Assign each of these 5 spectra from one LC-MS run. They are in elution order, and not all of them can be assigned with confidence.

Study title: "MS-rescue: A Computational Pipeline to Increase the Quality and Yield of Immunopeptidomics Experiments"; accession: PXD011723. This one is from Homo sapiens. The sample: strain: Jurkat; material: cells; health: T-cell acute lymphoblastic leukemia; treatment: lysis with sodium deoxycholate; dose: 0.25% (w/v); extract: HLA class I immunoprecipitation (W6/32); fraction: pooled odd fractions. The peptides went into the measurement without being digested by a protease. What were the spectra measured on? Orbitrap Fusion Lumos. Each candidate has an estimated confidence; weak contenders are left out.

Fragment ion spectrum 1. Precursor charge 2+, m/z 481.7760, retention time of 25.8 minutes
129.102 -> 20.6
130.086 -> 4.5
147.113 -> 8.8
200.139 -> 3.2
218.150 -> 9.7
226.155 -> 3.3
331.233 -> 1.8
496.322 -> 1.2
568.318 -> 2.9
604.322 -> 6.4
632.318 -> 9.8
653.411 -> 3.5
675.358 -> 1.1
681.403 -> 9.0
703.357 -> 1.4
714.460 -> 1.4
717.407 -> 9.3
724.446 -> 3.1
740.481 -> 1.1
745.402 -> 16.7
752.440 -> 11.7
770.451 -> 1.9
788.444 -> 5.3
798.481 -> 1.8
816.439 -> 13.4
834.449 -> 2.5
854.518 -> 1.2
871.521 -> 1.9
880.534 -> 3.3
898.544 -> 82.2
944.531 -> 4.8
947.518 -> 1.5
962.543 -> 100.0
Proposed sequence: GTM[Oxidation]RGIIAK 90%
Peak annotations:
- y1-H2O, 129.10
- y1-NH3, 130.09
- y1, 147.11
- y2-H2O, 200.14
- y2, 218.15
- y3, 331.23
- b6-CH4SO, 568.32
- a6, 604.32
- b6, 632.32
- b7-CH4SO, 681.40
- a7, 717.41
- y7-CH4SO, 740.48
- b7, 745.40
- b8-CH4SO, 752.44
- a8, 788.44
- b8, 816.44
- precursor, 962.54

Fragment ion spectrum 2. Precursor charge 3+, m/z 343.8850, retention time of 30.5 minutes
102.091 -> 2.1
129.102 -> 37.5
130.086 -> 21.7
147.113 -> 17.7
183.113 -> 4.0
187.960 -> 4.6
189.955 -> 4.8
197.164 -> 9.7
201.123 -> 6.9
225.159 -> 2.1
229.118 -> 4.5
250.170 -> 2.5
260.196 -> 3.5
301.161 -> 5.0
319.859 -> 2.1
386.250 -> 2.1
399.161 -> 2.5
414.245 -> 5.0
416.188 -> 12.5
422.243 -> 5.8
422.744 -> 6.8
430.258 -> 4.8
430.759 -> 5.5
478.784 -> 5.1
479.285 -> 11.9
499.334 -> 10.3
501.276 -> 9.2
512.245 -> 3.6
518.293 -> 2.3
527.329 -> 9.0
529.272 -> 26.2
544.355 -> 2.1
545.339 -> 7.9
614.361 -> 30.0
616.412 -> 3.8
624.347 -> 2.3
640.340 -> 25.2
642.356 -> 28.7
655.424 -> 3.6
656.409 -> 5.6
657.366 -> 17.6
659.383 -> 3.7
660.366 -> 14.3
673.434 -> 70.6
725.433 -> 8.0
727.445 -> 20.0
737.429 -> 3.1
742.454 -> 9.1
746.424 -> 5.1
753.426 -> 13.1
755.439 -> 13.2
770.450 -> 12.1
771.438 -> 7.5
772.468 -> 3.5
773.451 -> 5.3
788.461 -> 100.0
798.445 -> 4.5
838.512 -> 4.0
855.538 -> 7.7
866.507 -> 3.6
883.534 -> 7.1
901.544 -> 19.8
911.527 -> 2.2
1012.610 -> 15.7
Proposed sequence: KLDGSRLIK 80% / KLDGRSLIK 20%
Peak annotations under the best match:
- y1-H2O, 129.10
- y1-NH3, 130.09
- y1, 147.11
- LD-CO internal, 201.12
- b2-NH3, 225.16
- LD internal, 229.12
- y2, 260.20
- GSR internal, 301.16
- GSRL internal, 414.25
- DGSR internal, 416.19
- y5, 616.41
- b6-NH3, 640.34
- y6-H2O, 655.42
- y6-NH3, 656.41
- b6, 657.37
- y6, 673.43
- a7, 742.45
- b7-NH3, 753.43
- b7, 770.45
- y7-NH3, 771.44
- y7, 788.46
- a8, 855.54
- b8-NH3, 866.51
- b8, 883.53
- y8, 901.54

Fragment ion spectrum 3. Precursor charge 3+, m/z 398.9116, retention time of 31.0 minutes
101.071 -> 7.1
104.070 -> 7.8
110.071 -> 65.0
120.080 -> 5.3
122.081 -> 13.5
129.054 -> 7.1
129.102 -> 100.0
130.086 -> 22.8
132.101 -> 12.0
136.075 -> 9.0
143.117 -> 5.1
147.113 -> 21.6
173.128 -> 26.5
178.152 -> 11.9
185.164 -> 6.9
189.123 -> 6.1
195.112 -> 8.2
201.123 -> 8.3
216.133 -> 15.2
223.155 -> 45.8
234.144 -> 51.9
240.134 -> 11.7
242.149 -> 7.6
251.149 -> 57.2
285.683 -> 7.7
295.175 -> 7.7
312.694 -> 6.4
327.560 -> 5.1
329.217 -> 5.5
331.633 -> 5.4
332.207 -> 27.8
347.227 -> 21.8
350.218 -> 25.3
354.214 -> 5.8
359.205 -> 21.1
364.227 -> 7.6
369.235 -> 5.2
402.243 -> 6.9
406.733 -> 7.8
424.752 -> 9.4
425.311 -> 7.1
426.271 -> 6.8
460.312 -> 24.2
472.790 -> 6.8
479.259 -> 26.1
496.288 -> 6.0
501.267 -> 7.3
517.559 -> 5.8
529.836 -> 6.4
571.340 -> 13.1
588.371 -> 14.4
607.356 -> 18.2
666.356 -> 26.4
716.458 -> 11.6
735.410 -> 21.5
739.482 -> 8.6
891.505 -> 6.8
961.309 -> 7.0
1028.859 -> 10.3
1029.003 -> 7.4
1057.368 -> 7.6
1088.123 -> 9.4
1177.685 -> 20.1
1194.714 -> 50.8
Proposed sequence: HIIEGKGLISK 99%
Peak annotations:
- immonium H, 110.07
- y1-H2O, 129.10
- y1-NH3, 130.09
- y1, 147.11
- y2-H2O, 216.13
- a2, 223.16
- y2, 234.14
- b2, 251.15
- y3-H2O, 329.22
- y3, 347.23
- b7-H2O^2+, 359.21
- b8^2+, 424.75
- y4, 460.31
- y9^2+, 472.79
- b7, 735.41
- precursor, 1194.71

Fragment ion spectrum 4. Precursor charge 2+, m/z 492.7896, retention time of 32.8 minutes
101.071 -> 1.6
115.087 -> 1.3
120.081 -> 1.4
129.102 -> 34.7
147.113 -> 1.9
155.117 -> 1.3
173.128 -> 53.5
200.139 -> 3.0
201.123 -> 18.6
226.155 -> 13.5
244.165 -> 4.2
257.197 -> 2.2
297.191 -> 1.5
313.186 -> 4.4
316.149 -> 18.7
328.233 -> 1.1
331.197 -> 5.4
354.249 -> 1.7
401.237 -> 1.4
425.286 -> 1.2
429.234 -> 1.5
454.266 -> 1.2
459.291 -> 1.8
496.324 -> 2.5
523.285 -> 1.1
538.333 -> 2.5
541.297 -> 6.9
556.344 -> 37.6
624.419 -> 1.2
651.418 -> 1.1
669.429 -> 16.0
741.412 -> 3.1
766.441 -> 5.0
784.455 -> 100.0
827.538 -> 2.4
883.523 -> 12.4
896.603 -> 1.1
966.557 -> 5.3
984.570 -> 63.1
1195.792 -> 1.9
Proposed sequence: TVDLPKSPK 99%
Peak annotations:
- y1-H2O, 129.10
- y1, 147.11
- a2, 173.13
- b2, 201.12
- y2-H2O, 226.16
- y2, 244.17
- y3-H2O, 313.19
- b3, 316.15
- y3, 331.20
- a4, 401.24
- b4, 429.23
- DLPK internal, 454.27
- y4, 459.29
- y5-H2O, 538.33
- y5, 556.34
- y6-H2O, 651.42
- y6, 669.43
- b7, 741.41
- y7-H2O, 766.44
- y7, 784.46
- y8, 883.52
- precursor, 984.57

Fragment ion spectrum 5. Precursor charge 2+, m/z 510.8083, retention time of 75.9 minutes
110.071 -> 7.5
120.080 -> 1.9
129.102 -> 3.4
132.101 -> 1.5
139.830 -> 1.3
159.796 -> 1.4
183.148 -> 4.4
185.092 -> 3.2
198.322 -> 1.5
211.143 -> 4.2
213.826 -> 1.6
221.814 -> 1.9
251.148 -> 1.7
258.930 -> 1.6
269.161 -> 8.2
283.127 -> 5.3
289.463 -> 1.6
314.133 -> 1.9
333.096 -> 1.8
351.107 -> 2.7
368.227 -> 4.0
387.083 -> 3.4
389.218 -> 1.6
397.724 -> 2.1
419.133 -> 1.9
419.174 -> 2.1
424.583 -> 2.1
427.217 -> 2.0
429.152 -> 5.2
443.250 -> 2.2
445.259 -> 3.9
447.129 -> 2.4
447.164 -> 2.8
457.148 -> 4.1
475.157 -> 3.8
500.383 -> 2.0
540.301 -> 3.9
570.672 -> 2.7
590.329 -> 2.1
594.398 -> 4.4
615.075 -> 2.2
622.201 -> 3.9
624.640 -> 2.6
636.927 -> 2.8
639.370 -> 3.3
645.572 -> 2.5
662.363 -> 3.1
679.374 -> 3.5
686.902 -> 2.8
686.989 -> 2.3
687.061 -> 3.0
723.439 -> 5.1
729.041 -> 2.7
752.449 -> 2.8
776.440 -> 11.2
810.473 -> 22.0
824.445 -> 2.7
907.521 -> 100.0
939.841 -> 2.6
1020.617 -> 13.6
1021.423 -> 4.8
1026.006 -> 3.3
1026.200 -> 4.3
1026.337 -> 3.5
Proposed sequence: LPSELIVHI 99%
Peak annotations:
- immonium H, 110.07
- y1, 132.10
- a2, 183.15
- PS internal, 185.09
- b2, 211.14
- y2-H2O, 251.15
- y2, 269.16
- PSE internal, 314.13
- y3, 368.23
- b4, 427.22
- SELI internal, 443.25
- b8^2+, 445.26
- b5, 540.30
- y5, 594.40
- PSELIV internal, 639.37
- y6, 723.44
- b7, 752.45
- y7, 810.47
- y8, 907.52